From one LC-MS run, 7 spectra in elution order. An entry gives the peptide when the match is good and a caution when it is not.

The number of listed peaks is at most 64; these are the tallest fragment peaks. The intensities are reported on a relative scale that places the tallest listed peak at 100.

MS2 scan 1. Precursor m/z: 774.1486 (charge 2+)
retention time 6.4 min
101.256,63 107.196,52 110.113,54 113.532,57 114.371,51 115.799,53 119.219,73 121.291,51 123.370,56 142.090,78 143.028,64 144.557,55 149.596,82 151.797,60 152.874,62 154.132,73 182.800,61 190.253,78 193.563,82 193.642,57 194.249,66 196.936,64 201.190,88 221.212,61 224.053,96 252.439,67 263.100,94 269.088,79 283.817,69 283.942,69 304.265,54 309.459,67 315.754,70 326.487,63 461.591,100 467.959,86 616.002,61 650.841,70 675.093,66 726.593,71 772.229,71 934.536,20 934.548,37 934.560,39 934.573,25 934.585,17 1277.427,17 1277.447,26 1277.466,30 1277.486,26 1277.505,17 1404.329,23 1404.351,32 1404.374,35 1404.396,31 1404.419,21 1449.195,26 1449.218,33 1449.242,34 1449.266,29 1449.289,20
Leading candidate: no confident match

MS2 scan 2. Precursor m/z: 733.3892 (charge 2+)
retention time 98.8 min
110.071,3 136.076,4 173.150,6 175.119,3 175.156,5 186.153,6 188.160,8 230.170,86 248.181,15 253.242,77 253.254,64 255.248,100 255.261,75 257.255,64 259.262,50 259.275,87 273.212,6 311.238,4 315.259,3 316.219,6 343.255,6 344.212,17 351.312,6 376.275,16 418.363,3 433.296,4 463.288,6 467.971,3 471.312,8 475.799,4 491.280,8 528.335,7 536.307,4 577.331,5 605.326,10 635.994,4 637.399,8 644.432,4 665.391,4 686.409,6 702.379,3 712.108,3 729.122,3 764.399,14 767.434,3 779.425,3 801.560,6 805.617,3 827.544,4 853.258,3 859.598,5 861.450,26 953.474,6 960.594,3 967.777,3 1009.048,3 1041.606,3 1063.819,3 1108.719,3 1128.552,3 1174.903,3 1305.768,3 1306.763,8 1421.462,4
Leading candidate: [TMT6plex]-NFNPPMC[Carbamidomethyl]K[TMT6plex], likely, 80%
Fragment ions: 376.275 [y1] | 536.307 [y2] | 764.399 [y4] | 861.450 [y5] | 344.212 [b1] | 491.280 [b2] | 605.326 [b3] | 702.379 [b4] | 316.219 [a1] | 463.288 [a2] | 577.331 [a3] | 230.170 [whole tag]

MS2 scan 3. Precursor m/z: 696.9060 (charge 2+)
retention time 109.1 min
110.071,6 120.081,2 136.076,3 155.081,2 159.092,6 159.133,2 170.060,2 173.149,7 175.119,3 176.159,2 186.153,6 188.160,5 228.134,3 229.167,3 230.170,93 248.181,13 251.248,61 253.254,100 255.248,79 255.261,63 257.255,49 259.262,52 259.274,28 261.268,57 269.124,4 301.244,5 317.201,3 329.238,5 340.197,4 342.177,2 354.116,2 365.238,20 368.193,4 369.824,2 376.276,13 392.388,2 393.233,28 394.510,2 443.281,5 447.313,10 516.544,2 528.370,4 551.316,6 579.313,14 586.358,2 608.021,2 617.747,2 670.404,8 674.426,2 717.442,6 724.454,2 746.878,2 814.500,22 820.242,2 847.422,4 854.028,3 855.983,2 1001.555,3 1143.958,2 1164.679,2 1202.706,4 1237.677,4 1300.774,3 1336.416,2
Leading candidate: [TMT6plex]-YWPGNVAK[TMT6plex], likely, 80%
Fragment ions: 376.276 [y1] | 447.313 [y2] | 717.442 [y5] | 814.500 [y6] | 393.233 [b1] | 579.313 [b2] | 847.422 [b5] | 528.370 [y3-H2O] | 365.238 [a1] | 551.316 [a2] | 136.076 [immonium Y] | 159.092 [immonium W] | 230.170 [whole tag]

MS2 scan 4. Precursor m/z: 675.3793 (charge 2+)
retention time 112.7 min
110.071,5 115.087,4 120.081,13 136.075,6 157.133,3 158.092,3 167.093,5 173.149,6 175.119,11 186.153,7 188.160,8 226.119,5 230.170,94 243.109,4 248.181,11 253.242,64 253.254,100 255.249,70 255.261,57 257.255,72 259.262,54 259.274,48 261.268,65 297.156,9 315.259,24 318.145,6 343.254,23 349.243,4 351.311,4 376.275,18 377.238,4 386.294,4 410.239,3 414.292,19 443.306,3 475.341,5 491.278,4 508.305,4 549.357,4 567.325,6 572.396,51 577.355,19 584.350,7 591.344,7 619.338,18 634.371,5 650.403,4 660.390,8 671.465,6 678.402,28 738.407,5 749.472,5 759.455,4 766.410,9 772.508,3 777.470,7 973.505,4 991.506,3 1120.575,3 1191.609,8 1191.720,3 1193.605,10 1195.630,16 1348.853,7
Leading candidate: [TMT6plex]-FNQFPQAIR, likely, 75%
Fragment ions: 175.119 [y1] | 584.350 [y5] | 973.505 [y8] | 377.238 [b1] | 491.278 [b2] | 619.338 [b3] | 766.410 [b4] | 991.506 [b6] | 158.092 [y1-NH3] | 567.325 [y5-NH3] | 349.243 [a1] | 591.344 [a3] | 738.407 [a4] | 120.081 [immonium F] | 230.170 [whole tag]

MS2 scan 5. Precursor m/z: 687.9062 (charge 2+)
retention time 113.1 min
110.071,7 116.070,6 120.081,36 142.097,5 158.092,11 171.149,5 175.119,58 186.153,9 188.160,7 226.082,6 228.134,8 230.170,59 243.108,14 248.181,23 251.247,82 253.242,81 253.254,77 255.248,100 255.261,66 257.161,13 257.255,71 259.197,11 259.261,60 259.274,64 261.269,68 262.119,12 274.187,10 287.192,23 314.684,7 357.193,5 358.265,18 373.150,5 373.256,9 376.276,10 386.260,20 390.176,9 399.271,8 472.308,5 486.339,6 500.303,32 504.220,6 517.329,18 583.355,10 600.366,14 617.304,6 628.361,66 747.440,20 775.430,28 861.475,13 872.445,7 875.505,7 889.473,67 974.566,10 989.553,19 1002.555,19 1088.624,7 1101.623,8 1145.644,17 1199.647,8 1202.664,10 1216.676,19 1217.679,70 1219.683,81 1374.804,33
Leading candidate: [TMT6plex]-VGNQFLVNVR, possible, 60%; else [TMT6plex]-GVNQFLVNVR, unlikely, 15%; else [TMT6plex]-VGNQFLNVVR, unlikely, 10%
Fragment ions for the first candidate: 175.119 [y1] | 274.187 [y2] | 875.505 [y7] | 989.553 [y8] | 386.260 [b2] | 500.303 [b3] | 628.361 [b4] | 775.430 [b5] | 1101.623 [b8] | 158.092 [y1-NH3] | 257.161 [y2-NH3] | 583.355 [y5-NH3] | 358.265 [a2] | 472.308 [a3] | 600.366 [a4] | 747.440 [a5] | 1374.804 [prec] | 390.176 [internal NQF] | 120.081 [immonium F] | 230.170 [whole tag]

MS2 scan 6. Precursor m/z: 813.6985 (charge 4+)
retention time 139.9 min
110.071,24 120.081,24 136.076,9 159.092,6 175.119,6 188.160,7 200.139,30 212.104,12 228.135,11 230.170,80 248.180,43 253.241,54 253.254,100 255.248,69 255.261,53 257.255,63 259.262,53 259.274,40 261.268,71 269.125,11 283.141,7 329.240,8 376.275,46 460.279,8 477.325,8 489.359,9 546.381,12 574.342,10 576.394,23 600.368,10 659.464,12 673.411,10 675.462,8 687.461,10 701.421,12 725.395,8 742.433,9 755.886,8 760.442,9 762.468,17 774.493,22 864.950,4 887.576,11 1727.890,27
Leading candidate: [TMT6plex]-K[TMT6plex]NNFSQTGNFGFGIQEHIDLGIK[TMT6plex], probable, 90%
Backbone bonds with an ion: 7 of 22 | Source protein: Large subunit ribosomal protein L11e (MGAL_10B041348, A0A8B6DFD0) | Residues the ladder does not order: K1-N9, F10-H17
Fragment ions: 376.275 [y1] | 489.359 [y2] | 546.381 [y3] | 659.464 [y4] | 774.493 [y5] | 887.576 [y6] | 725.395 [b9++] | 110.071 [immonium H] | 120.081 [immonium F] | 230.170 [whole tag]

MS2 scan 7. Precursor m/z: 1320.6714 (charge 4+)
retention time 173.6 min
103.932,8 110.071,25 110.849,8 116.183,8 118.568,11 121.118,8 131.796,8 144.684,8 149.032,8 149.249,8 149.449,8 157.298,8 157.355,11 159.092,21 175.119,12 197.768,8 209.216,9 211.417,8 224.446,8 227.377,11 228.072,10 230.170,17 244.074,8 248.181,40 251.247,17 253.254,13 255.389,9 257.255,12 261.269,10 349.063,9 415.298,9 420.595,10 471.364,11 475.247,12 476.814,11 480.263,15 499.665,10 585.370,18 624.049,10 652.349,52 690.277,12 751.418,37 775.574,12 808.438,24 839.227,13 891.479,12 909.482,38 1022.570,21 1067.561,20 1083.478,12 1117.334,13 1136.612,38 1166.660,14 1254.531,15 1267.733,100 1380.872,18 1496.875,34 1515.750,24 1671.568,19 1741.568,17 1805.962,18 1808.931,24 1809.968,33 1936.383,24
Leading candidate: unidentified

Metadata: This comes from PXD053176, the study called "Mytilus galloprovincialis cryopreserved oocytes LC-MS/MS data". Sample species: Mytilus galloprovincialis. Protein extraction, acetone precipitation, TCEP reduction, iodoacetamide alkylation, trypsin digestion, TMT10plex labelling, multiplexing and pre-fractionation into 8 fractions; LC-ESI-MS/MS on an LTQ Orbitrap Elite. Sample conditions: material: oocytes; multiplexed conditions: seawater control, DMSO 1.5 M, ethylene glycol 1.5 M, each cryoprotectant with flash freezing or monitored slow freezing; fraction: 7. The proteins were cleaved with trypsin. The spectra were recorded on LTQ Orbitrap Elite.